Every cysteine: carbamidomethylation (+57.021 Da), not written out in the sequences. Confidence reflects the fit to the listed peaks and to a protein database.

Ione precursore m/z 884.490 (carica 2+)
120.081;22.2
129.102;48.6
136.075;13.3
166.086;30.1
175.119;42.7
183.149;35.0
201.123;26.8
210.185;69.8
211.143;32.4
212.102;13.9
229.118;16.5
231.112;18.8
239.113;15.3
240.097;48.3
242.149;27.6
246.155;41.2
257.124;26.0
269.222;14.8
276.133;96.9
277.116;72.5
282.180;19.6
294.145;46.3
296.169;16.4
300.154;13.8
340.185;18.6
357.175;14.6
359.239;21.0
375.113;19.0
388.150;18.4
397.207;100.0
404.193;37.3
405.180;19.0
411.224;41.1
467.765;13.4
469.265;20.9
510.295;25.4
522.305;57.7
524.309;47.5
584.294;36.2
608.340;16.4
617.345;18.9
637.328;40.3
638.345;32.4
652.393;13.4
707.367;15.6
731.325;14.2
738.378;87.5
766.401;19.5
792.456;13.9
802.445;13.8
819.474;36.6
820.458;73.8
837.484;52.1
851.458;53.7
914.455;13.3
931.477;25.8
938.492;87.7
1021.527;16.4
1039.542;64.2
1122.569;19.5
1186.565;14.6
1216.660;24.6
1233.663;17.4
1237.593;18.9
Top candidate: QGKPLEALPLADLQQF
Reliability: 0.90
Modifications: none
Chemical formula: C81H130N20O24
Calculated mass: 1766.9567 Da
Share of listed intensity explained: 44%
Neutral mass: 1766.965 Da
Termini: one end was not made by the enzyme
Assigned peaks: y1 166.09, y2 294.15, y8 931.48, y15++ 820.46, b5 524.31, b8 837.48, b9++ 467.77, b12 1233.66, b12++ 617.35, y2-H2O 276.13, y2-NH3 277.12, y3-H2O 404.19, y3-NH3 405.18, y8-NH3 914.46, b3-H2O 296.17, b7-NH3 707.37, b8-H2O 819.47, b12-NH3 1216.66, b12-H2O++ 608.34, ALP internal 282.18, LAD internal 300.15, PLE internal 340.19, DLQ internal 357.18, PLAD internal 397.21, PLEA internal 411.22, PLADL internal 510.30, imm(F) 120.08

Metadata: Proteolysis was carried out with trypsin. Spectra were acquired by HCD fragmentation; the instrument was Q Exactive.